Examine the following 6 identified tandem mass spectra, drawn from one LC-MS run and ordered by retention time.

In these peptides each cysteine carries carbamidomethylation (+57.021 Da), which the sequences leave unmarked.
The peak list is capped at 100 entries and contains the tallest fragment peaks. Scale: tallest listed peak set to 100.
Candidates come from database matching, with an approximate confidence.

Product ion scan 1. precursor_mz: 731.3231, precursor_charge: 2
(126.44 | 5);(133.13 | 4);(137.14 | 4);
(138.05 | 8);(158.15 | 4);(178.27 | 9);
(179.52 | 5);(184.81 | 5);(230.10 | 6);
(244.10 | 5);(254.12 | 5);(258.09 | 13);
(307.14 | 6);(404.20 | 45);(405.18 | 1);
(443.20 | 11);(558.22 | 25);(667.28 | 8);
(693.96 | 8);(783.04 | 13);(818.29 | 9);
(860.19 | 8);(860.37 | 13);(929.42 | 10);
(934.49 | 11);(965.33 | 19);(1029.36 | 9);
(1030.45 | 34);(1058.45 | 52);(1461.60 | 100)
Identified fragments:
* 307.14 = y2 +CK
* 404.20 = y3 +P
* 443.20 = b4
* 558.22 = b5 +D
* 929.42 = b8 +KEN
* 1058.45 = b9 +E
* 254.12 = b2-NH3
Best candidate: NRGDDKENEPCK
P(correct): 90%
Modified residues: only the fixed ones | Cleavages seen: 5 of 11

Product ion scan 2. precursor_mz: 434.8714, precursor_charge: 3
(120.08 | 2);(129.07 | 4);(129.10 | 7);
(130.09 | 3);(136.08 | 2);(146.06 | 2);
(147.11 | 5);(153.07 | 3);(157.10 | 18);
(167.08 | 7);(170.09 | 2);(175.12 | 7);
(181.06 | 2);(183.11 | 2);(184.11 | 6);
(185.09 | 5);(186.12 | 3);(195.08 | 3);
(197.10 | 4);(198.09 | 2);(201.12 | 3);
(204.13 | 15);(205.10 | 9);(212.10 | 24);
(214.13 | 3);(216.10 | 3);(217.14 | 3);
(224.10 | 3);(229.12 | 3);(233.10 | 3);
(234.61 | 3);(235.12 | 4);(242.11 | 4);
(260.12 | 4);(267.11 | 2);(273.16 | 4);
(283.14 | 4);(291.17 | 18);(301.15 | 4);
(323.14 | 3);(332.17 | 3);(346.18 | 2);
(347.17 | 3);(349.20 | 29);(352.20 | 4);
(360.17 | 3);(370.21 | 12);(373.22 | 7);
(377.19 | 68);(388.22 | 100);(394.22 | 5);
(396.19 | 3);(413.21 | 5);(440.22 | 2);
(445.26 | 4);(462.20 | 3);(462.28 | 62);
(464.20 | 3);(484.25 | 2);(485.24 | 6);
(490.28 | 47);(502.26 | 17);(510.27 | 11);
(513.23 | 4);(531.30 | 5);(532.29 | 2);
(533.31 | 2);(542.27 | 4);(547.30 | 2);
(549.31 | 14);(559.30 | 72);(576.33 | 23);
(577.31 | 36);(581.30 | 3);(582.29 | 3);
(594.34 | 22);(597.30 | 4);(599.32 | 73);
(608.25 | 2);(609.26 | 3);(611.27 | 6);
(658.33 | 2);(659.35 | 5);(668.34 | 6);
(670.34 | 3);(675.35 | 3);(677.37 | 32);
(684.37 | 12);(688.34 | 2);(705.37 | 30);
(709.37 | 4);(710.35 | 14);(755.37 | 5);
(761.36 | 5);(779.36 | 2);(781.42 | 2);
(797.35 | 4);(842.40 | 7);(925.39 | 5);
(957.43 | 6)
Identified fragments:
* 147.11 = y1 +K
* 413.21 = y3 +HE
* 510.27 = y4 +P
* 597.30 = y5 +S
* 668.34 = y6 +A
* 755.37 = y7 +S
* 842.40 = y8 +S
* 957.43 = y9 +D
* 233.10 = b2 +TM
* 346.18 = b3 +L
* 129.10 = y1-H2O
* 130.09 = y1-NH3
* 396.19 = y3-NH3
* 205.10 = a2
Best candidate: TMLDSSASPHEK
P(correct): 90%
Modified residues: none | Cleavages seen: 9 of 11

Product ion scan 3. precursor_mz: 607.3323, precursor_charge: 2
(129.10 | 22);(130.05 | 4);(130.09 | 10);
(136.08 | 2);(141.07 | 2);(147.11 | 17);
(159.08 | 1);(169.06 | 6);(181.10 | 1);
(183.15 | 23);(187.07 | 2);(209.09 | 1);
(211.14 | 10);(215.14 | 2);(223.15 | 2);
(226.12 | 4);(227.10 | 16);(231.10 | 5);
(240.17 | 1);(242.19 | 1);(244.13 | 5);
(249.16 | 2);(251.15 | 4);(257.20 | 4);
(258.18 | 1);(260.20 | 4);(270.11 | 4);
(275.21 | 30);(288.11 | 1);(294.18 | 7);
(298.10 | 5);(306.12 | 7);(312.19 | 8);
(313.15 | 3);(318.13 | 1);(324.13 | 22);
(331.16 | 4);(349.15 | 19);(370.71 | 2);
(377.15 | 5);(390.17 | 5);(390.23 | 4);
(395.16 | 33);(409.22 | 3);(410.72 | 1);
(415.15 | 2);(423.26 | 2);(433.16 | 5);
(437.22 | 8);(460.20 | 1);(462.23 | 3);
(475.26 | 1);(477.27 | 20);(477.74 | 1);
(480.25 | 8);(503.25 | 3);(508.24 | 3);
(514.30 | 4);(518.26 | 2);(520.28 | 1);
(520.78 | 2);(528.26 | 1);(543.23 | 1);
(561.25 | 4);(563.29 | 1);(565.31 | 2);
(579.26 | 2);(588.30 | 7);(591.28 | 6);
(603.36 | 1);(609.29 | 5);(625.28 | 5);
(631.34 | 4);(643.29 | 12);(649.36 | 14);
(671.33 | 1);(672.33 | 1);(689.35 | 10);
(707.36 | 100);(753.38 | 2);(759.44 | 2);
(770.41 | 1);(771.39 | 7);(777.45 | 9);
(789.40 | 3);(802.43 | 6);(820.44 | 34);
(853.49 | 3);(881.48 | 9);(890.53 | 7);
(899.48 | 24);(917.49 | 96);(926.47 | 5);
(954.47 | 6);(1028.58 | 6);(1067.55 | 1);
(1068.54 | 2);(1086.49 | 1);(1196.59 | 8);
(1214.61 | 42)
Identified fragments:
* 147.11 = y1 +K
* 260.20 = y2 +L
* 423.26 = y3 +Y
* 649.36 = y5 +PE
* 777.45 = y6 +K
* 890.53 = y7 +L
* 514.30 = y8++ +H
* 187.07 = b2 +GE
* 324.13 = b3 +H
* 437.22 = b4 +L
* 565.31 = b5 +K
* 954.47 = b8 +PEY
* 477.74 = b8++
* 1067.55 = b9 +L
* 129.10 = y1-H2O
* 130.09 = y1-NH3
* 242.19 = y2-H2O
* 631.34 = y5-H2O
* 759.44 = y6-H2O
* 169.06 = b2-H2O
* 306.12 = b3-H2O
* 159.08 = a2
* 409.22 = a4
* 926.47 = a8
* 136.08 = imm Y
Best candidate: GEHLKPEYLK
P(correct): 99%
Modified residues: none | Cleavages seen: 7 of 9

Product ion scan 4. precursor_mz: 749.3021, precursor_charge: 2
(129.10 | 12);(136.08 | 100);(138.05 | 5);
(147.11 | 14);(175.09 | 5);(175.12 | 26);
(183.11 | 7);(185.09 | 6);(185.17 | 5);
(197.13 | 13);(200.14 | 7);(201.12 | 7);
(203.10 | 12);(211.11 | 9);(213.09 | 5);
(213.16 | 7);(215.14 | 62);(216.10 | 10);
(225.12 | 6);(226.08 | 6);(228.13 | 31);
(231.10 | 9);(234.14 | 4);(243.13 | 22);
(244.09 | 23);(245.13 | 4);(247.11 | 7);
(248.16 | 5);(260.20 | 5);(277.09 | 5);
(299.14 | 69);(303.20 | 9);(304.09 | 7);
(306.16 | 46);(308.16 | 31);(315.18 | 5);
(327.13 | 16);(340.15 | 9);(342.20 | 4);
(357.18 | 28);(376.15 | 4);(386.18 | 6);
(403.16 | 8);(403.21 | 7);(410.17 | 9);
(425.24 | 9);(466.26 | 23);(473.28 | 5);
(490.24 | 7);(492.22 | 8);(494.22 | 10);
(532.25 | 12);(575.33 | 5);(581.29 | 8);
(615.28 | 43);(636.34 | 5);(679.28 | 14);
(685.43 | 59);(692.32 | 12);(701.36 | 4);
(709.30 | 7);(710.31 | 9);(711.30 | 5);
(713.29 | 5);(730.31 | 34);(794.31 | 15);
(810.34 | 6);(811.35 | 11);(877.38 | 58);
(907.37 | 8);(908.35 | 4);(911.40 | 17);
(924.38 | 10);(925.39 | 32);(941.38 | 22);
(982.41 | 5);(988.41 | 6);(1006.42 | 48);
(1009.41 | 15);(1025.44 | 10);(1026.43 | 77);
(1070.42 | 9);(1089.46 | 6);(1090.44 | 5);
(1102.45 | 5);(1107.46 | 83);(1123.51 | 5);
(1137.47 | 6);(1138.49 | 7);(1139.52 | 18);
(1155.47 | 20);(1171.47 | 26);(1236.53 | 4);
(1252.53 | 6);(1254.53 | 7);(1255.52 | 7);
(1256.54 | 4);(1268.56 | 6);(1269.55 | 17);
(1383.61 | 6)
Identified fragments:
* 175.12 = y1 +R
* 403.21 = y3 +NN
* 532.25 = y4 +E
* 679.28 = y5 +M(ox)
* 340.15 = y5++
* 794.31 = y6 +D
* 941.38 = y7 +F
* 1070.42 = y8 +E
* 1171.47 = y9 +T
* 327.13 = b2 +YY
* 386.18 = y3-NH3
* 615.28 = y5-CH4SO
* 730.31 = y6-CH4SO
* 877.38 = y7-CH4SO
* 1006.42 = y8-CH4SO
* 1107.46 = y9-CH4SO
* 410.17 = b3-H2O
* 299.14 = a2
* 136.08 = imm Y
Best candidate: YYTEFDM(ox)ENNR
P(correct): 99%
Modified residues: oxidation on M7 | Cleavages seen: 8 of 10

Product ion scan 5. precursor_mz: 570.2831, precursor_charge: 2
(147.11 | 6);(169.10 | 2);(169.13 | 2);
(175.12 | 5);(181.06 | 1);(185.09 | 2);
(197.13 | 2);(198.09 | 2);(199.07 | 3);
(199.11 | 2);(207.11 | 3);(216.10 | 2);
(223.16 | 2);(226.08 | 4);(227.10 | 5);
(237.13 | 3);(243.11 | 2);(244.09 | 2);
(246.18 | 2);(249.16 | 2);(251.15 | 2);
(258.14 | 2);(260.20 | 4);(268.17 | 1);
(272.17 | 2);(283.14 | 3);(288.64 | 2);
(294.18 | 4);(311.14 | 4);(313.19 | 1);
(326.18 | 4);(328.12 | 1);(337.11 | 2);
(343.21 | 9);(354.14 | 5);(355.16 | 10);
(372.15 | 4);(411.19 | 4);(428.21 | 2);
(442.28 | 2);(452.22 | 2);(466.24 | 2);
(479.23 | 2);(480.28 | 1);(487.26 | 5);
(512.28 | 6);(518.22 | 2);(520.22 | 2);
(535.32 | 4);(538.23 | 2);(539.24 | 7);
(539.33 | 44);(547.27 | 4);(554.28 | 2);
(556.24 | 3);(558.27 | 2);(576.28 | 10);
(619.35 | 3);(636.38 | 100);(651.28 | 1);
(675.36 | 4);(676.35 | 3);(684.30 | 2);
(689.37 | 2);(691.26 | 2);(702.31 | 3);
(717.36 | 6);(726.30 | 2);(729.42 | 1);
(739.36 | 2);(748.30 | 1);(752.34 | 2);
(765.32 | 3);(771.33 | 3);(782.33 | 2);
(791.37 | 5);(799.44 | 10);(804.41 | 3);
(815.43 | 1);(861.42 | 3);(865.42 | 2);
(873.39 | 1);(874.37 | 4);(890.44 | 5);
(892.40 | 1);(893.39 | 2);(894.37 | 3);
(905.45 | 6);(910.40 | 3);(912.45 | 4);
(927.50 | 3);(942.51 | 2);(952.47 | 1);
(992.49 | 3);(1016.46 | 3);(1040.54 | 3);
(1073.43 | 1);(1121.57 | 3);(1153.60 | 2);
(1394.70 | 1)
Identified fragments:
* 147.11 = y1 +K
* 246.18 = y2 +V
* 675.36 = y6
* 804.41 = y7 +E
* 905.45 = y8 +T
* 992.49 = y9 +S
* 894.37 = b8
* 207.11 = a2
Best candidate: FSTESNIDVK
P(correct): 90%
Modified residues: none | Cleavages seen: 6 of 9

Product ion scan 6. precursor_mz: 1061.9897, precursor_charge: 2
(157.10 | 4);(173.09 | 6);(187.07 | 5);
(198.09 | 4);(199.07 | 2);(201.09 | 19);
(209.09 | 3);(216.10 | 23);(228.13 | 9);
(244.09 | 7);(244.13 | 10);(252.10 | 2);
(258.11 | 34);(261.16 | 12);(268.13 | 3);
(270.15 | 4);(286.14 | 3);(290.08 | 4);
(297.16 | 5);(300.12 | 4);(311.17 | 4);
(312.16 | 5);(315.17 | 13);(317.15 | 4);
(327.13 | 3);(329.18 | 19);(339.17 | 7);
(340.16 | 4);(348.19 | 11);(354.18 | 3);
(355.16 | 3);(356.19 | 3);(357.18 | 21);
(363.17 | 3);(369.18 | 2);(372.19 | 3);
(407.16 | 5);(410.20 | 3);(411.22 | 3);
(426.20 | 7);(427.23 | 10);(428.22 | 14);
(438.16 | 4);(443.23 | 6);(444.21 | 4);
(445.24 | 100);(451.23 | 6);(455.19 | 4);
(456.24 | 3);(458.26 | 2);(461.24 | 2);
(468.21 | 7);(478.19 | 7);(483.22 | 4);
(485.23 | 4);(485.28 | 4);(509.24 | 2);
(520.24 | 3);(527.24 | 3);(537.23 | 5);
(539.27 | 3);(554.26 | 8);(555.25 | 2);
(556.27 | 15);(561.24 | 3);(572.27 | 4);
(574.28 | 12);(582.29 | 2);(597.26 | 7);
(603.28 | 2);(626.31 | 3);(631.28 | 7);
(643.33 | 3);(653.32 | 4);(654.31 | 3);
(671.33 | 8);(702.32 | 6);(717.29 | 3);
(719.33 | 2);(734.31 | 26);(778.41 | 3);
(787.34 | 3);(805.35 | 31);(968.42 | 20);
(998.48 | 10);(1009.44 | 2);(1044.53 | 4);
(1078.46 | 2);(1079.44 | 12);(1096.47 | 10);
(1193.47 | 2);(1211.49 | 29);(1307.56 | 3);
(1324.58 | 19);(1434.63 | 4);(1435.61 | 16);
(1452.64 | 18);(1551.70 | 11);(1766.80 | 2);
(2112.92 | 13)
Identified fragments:
* 261.16 = y2 +NK
* 348.19 = y3 +S
* 445.24 = y4 +P
* 574.28 = y5 +E
* 734.31 = y6 +C
* 805.35 = y7 +A
* 968.42 = y8 +Y
* 1096.47 = y9 +Q
* 1211.49 = y10 +D
* 1324.58 = y11 +I
* 1452.64 = y12 +Q
* 1551.70 = y13 +V
* 1766.80 = y15 +SQ
* 201.09 = b2 +AE
* 258.11 = b3 +G
* 357.18 = b4 +V
* 444.21 = b5 +S
* 572.27 = b6 +Q
* 671.33 = b7 +V
* 244.13 = y2-NH3
* 427.23 = y4-H2O
* 428.22 = y4-NH3
* 556.27 = y5-H2O
* 717.29 = y6-NH3
* 787.34 = y7-H2O
* 1078.46 = y9-H2O
* 1079.44 = y9-NH3
* 1193.47 = y10-H2O
* 1307.56 = y11-NH3
* 1434.63 = y12-H2O
* 1435.61 = y12-NH3
* 339.17 = b4-H2O
* 426.20 = b5-H2O
* 554.26 = b6-H2O
* 555.25 = b6-NH3
* 653.32 = b7-H2O
* 654.31 = b7-NH3
* 173.09 = a2
* 329.18 = a4
* 157.10 = int. GV
* 187.07 = int. EG
* 198.09 = int. SQ-H2O
* 216.10 = int. SQ
* 228.13 = int. QV
* 244.09 = int. DQ
* 268.13 = int. EGV-H2O
* 286.14 = int. EGV
* 290.08 = int. CE
* 297.16 = int. VSQ-H2O
* 315.17 = int. VSQ
* 356.19 = int. QVQ
* 363.17 = int. QYA
* 372.19 = int. GVSQ
* 407.16 = int. DQY
* 443.23 = int. SQVQ
* 456.24 = int. VQID
* 478.19 = int. DQYA
* 485.23 = int. QIDQ
* 520.24 = int. IDQY
Best candidate: AEGVSQVQIDQYACEPSNK
P(correct): 99%
Modified residues: only the fixed ones | Cleavages seen: 16 of 18

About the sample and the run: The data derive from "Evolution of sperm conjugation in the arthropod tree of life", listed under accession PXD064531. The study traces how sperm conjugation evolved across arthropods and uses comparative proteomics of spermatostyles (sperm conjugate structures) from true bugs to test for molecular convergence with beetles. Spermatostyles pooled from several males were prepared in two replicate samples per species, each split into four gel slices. The sample: organism: Cuerna striata; material: spermatostyles (pooled from several males); extract: SDS-PAGE gel slice, in-gel tryptic digest; fraction: gel slice 3. Proteolytic enzyme: trypsin. The peptides were measured on Orbitrap Fusion Lumos.